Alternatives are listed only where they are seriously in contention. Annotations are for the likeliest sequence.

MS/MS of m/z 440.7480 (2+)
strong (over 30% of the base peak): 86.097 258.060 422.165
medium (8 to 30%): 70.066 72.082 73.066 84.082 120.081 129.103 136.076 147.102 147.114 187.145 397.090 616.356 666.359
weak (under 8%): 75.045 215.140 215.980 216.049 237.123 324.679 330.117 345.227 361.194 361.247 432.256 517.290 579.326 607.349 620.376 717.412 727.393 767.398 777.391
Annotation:
- 86.097: imm(L/I)
- 120.081: imm(F)
- 187.145: a2
- 215.140: b2
- 324.679: y6-H2O 2+
- 345.227: y3
- 432.256: y4
- 579.326: y5
- 666.359: y6
- 767.398: y7
Suggested sequence: LTSFSLGR
Probability correct: 0.99
Modified residues: none
Theoretical neutral mass: 879.4814 Da
Mass error: +0.0 ppm
Intensity explained: 27%
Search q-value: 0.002

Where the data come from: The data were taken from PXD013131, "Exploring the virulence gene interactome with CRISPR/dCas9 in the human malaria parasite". This sample is of Plasmodium falciparum 3D7 origin. Sample details: strain: 3D7. The peptides come from proteins digested with trypsin. Spectra were recorded on Q Exactive HF-X using HCD fragmentation.